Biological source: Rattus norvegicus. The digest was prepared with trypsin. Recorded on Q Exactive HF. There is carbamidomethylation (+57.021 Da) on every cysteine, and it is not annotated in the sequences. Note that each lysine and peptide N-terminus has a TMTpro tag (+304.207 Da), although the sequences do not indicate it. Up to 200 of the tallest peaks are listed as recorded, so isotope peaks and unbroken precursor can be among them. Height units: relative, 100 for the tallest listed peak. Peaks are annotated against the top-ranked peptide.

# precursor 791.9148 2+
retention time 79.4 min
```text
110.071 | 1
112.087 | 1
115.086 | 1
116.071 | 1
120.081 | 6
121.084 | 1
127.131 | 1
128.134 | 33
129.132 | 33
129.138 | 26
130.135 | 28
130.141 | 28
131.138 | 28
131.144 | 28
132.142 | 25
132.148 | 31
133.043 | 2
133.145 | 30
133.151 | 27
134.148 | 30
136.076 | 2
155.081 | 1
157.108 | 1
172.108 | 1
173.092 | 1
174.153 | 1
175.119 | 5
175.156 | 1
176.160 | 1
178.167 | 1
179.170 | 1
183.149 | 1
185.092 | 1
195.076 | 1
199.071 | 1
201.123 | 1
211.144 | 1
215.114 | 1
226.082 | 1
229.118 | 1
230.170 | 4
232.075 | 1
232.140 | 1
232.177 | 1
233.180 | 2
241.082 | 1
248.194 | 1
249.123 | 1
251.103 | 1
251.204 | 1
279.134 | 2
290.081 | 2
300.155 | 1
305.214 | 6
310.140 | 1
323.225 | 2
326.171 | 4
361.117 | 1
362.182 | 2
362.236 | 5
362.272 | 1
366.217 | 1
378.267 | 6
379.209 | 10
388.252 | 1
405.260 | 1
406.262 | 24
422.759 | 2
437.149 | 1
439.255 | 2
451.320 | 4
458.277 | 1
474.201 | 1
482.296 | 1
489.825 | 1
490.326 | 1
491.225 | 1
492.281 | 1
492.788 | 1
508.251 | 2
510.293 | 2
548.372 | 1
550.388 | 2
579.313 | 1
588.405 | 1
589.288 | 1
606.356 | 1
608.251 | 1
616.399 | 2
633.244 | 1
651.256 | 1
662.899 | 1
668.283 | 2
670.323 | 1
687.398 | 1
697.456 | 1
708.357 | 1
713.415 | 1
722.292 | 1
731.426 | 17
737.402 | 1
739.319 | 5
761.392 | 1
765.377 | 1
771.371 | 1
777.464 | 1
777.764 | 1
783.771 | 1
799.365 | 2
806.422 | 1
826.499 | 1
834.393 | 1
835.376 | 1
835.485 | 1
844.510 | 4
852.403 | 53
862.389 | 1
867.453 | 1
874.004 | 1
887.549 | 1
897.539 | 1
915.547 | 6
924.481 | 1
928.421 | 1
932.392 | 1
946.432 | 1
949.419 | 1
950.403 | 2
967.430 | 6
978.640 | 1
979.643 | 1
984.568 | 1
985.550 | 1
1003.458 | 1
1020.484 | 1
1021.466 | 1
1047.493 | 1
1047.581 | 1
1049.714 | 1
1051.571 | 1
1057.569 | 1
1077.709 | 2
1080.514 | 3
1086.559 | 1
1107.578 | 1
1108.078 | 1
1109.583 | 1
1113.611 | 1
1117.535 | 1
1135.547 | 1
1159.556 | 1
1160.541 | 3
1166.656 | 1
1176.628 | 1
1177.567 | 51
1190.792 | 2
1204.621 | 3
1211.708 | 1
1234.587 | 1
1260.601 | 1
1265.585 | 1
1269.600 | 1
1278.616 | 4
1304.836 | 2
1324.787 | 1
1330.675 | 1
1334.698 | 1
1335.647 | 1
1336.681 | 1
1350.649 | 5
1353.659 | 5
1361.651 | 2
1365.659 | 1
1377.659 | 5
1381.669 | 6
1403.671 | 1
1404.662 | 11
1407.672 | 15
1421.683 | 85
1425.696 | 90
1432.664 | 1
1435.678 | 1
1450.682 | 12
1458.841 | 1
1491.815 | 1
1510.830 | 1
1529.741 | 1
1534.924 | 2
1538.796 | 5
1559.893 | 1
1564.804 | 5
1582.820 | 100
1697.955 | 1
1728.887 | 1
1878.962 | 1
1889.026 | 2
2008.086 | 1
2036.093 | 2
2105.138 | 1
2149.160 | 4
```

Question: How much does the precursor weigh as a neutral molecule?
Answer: By the relation M = (m/z − 1.00728) × 2, M is 1581.815 Da.

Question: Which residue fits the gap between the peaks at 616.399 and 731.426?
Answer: Between the peaks lies a gap of 115.027, matching aspartate (D), for which the residue mass is 115.027.

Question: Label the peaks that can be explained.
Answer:
  112.087 R-NH3 immonium
  120.081 F immonium
  121.084 F immonium iso1
  127.131 tag reporter
  128.134 tag reporter
  129.132 tag reporter
  129.138 tag reporter
  130.135 tag reporter
  130.141 tag reporter
  131.138 tag reporter
  131.144 tag reporter
  132.142 tag reporter
  132.148 tag reporter
  133.043 C(cam) immonium
  133.145 tag reporter
  133.151 tag reporter
  134.148 tag reporter
  157.108 y_1-H2O
  175.119 y_1
  215.114 y_2-NH3
  232.140 y_2
  300.155 DLA internal
  305.214 intact tag
  326.171 PLD internal
  361.117 ACE internal
  362.182 y_3-NH3
  378.267 a_1
  379.209 y_3
  406.262 b_1
  437.149 CEF internal
  439.255 PLDL internal
  474.201 LACE internal
  491.225 y_4-NH3
  508.251 y_4
  510.293 PLDLA internal
  588.405 a_3
  589.288 y_10^2
  616.399 b_3
  651.256 y_5-NH3
  668.283 y_5
  670.323 PLDLAC internal
  713.415 b_4-H2O
  722.292 y_6-NH3
  731.426 b_4
  739.319 y_6
  826.499 b_5-H2O
  834.393 y_7-H2O
  835.376 y_7-NH3
  844.510 b_5
  852.403 y_7
  887.549 a_6
  897.539 b_6-H2O
  915.547 b_6
  949.419 y_8-H2O
  950.403 y_8-NH3
  967.430 y_8
  1057.569 b_7-H2O
  1080.514 y_9
  1159.556 y_10-H2O
  1160.541 y_10-NH3
  1176.628 a_8
  1177.567 y_10
  1204.621 b_8
  1582.820 precursor

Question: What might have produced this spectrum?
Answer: TPLDLACEFGR
Confidence in the match: high, 99%

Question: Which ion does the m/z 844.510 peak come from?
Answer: m/z 844.510: b_5, the first 5 residues (TPLDL), charge 1+.

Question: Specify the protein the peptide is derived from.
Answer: Caskin-1 (Caskin1, Q8VHK2), residues 150 to 160; the same sequence is also encoded elsewhere (other genes: 1).